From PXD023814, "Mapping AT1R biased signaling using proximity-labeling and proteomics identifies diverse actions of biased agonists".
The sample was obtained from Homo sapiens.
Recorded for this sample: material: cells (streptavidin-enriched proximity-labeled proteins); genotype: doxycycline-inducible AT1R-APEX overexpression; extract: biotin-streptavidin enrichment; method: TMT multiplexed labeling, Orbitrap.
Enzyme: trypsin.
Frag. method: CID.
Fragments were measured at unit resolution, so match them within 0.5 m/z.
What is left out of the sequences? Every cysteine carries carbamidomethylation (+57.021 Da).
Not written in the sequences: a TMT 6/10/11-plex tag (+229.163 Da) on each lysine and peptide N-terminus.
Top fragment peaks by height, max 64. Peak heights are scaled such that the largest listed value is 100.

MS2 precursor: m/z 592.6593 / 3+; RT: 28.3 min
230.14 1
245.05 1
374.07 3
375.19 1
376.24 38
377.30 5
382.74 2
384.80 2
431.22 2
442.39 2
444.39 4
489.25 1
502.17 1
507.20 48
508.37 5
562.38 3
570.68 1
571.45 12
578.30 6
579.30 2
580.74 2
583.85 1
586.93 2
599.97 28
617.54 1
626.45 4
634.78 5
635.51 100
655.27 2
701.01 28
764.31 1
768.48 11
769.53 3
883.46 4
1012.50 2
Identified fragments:
| m/z | ion |
|---|---|
| 635.51 | b_10++ |
| 507.20 | y_2 |
| 376.24 | y_1 |
| 599.97 | b_9++ |
| 701.01 | b_11++ |
| 571.45 | b_8++ |
| 768.48 | b_5 |
| 578.30 | y_3 |
| 508.37 | y_2 isotope |
| 377.30 | y_1 isotope |
| 444.39 | b_2 |
| 883.46 | b_6 |
| 626.45 | b_10-H2O++ |
| 769.53 | b_5 isotope |
| 562.38 | b_8-H2O++ |
| 442.39 | b_6++ |
| 586.93 | p-H2O+++ |
| 655.27 | b_4 |
| 1012.50 | b_7 |
| 579.30 | y_3 isotope |
Potential peptides: {"ITPNIDEEGAMK": "99%"}
Calculated monoisotopic mass: 1774.9541 Da
Mass error: +1.1 ppm
Intensity explained: 92%
Bond coverage: 9 of 11
Source protein: Dedicator of cytokinesis protein 11 (DOCK11, Q5JSL3)
Species: Homo sapiens
Precursor neutral mass: 1774.956 Da